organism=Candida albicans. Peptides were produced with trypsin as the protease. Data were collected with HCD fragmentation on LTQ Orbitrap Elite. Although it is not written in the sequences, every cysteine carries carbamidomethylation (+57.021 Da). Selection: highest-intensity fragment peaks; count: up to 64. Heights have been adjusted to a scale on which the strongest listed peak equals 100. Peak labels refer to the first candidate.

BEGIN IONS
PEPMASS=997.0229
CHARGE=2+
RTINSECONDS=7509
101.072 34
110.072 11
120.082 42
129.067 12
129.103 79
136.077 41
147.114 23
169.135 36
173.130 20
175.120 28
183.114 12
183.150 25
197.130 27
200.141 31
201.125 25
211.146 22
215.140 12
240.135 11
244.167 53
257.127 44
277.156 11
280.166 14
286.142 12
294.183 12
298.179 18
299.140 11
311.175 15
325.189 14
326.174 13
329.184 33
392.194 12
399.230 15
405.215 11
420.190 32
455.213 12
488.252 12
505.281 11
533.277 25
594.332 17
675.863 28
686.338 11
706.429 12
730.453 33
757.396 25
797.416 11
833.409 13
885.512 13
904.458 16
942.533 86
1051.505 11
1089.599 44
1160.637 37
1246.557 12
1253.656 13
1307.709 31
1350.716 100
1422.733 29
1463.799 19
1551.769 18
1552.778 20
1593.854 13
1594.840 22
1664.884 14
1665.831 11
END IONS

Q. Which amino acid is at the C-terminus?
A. Residue: arginine (R).

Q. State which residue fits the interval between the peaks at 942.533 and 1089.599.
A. They sit 147.066 apart, and that matches phenylalanine (F) (residue mass 147.068).

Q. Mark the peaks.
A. y(1) (175.120), y(6) (730.453), y(8) (942.533), y(9) (1089.599), y(10) (1160.637), y(11) (1307.709), y(12) (1422.733), y(13) (1551.769), b(2) (200.141), b(3) (329.184), b(6) (686.338), b(7) (833.409), b(9) (1051.505), b(2)-NH3 (183.114), b(3)-H2O (311.175), Imm-F (120.082), y(13) isotope (1552.778)

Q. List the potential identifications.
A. AKELEDFAFPDTEVILR (confidence 99%)

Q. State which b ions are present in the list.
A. b2, b3, b6, b7 and b9.

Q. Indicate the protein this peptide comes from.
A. Pyruvate dehydrogenase E1 component subunit beta (PDB1, Q5A5V6), residues 355 to 371.